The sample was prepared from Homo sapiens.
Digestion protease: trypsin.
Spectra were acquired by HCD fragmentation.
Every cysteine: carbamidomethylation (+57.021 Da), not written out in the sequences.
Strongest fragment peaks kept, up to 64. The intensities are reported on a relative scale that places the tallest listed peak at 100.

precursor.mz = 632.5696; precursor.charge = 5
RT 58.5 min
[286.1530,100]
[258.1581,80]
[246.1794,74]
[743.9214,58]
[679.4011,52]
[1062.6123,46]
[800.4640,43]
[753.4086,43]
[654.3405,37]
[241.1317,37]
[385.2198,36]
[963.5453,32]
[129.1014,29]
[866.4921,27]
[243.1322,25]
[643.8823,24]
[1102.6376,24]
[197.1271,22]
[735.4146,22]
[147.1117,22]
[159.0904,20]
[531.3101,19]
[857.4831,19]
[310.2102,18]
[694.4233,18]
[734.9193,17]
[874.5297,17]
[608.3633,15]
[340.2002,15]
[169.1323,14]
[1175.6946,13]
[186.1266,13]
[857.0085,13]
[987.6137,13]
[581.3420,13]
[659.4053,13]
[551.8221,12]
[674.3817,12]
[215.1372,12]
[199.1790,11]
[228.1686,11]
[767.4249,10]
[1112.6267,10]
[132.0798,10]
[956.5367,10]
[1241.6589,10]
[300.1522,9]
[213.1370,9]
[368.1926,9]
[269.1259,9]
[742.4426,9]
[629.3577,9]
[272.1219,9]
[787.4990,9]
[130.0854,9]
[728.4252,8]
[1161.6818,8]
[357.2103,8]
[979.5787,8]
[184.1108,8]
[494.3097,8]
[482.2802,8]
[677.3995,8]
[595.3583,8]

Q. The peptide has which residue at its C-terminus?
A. K (lysine).

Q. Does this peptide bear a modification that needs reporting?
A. No reportable modification.

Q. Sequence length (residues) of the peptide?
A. It contains 29 residues.

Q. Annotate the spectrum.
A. y1 = 147.11; y2 = 246.18; y5 = 531.31; y6 = 659.41; y7 = 787.50; y8 = 874.53; y9 = 987.61; y9++ = 494.31; y10 = 1102.64; y10++ = 551.82; y11++ = 608.36; y12++ = 643.88; y13++ = 679.40; y14++ = 743.92; y15++ = 800.46; y16++ = 857.01; y28^5 = 595.36; b2 = 286.15; b3 = 385.22; b5 = 581.34; b6 = 694.42; b12++ = 674.38; y1-H2O = 129.10; y1-NH3 = 130.09; y2-H2O = 228.17; y14-H2O++ = 734.92; y14-NH3++ = 735.41; b18-H2O++ = 963.55; a2 = 258.16; int(VP-CO) = 169.13; int(VP) = 197.13; int(EL-CO) = 215.14; int(EL) = 243.13; int(EAA) = 272.12; int(GEL) = 300.15; int(PVL) = 310.21; int(PKGELE) = 654.34; Imm-W = 159.09

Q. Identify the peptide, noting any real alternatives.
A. WVVPVLPKGELEVLLEAAIDLSKKGLDVK
Probability correct: 99%
Alternative assignments: none in contention